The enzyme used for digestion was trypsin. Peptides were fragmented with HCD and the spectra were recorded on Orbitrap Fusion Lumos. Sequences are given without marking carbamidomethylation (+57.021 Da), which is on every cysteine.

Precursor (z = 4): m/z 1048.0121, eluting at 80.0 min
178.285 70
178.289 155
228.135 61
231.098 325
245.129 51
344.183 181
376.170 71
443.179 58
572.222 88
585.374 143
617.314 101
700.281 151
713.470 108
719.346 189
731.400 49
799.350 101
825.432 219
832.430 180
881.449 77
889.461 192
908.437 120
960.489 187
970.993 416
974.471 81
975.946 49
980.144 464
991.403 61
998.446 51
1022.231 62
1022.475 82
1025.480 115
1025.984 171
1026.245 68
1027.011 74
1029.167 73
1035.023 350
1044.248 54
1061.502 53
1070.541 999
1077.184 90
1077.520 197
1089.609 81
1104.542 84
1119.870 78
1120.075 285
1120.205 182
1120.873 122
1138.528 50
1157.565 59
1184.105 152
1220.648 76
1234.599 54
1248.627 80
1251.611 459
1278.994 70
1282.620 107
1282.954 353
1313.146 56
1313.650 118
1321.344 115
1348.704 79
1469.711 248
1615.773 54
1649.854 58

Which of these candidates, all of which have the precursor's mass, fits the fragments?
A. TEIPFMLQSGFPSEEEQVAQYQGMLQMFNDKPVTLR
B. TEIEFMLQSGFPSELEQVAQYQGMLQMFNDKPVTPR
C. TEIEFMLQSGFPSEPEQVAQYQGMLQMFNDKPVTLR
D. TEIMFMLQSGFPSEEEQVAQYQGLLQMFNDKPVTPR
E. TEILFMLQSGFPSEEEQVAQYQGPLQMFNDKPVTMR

(A)

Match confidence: 0.99
Peak identities:
228.135: internal-QV
231.098: b2
245.129: internal-PF
344.183: b3
376.170: internal-PFM
443.179: internal-PSEE
572.222: internal-PSEEE
585.374: y5
617.314: internal-PFMLQ
700.281: internal-PSEEEQ
713.470: y6
719.346: b6
731.400: y12^2
825.432: y14^2
832.430: b7
889.461: y15^2
960.489: b8
970.993: y16^2
980.144: y25^3
1029.167: y26^3
1035.023: y17^2
1070.541: y18^2
1077.184: y28^3
1077.520: y28^3 isotope
1089.609: y9
1104.542: b10
1119.870: y29^3
1120.075: y19^2
1120.205: y29^3 isotope
1157.565: y30^3
1184.105: y20^2
1220.648: y10
1248.627: y21^2
1251.611: b11
1282.620: y33^3
1282.954: y33^3 isotope
1313.146: y22^2
1313.650: y22^2 isotope
1348.704: y11
1469.711: y25^2
1649.854: y14